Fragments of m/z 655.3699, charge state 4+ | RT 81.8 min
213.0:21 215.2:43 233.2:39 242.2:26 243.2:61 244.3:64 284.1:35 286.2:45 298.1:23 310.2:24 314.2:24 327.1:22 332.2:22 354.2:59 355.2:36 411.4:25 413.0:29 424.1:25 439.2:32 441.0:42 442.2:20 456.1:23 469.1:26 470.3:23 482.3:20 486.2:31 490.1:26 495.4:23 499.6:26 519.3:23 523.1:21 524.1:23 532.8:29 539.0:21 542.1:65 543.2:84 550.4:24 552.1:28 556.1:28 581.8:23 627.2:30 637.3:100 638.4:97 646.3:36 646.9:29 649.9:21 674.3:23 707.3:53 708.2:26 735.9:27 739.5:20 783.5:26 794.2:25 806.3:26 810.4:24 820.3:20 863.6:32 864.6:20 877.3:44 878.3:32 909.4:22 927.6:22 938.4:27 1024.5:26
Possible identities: unidentified
Neutral mass: 2617.450 Da

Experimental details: Sample origin: Bacillus subtilis subsp. subtilis NCIB 3610 = ATCC 6051 = DSM 10. Sample conditions: strain: NCIB 3610; material: pellicle biofilm cells; time: 28 h. enzyme=trypsin. The experiment used HCD for fragmentation. Expect fragment mass errors of up to 0.5 m/z.